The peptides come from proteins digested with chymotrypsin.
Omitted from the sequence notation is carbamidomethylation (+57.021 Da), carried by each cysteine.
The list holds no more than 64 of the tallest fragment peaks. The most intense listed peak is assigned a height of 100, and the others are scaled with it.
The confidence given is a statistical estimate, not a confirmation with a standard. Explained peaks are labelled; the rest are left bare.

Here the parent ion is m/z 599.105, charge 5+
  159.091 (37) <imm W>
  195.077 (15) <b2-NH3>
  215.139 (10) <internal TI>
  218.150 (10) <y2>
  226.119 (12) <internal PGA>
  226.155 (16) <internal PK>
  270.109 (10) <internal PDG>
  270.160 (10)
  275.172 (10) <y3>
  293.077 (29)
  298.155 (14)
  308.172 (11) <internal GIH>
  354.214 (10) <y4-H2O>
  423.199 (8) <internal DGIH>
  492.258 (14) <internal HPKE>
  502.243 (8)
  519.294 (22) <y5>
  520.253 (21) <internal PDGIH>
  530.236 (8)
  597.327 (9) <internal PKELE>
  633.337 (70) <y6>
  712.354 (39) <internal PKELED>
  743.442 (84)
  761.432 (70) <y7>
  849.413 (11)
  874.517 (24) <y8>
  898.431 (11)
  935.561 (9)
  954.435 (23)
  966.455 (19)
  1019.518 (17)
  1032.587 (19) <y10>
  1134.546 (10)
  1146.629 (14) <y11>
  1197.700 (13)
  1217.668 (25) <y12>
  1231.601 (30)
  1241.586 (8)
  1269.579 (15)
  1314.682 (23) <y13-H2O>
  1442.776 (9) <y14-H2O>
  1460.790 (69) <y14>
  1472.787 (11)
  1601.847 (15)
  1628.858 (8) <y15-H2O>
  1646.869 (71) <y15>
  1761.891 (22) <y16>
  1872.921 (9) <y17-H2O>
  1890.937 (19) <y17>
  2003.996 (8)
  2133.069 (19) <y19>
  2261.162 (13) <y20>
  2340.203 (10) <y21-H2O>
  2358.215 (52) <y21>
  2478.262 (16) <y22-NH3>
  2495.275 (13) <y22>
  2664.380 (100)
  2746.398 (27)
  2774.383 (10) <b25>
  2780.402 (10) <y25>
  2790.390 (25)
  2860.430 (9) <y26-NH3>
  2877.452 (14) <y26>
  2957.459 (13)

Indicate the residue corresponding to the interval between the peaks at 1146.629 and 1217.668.
The step is 71.039; alanine (A) has residue mass 71.037 and matches it.

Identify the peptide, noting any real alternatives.
NPDGIHPKELEDWKDANGTIKNFPGAK
Estimated probability: 99%
Next best: none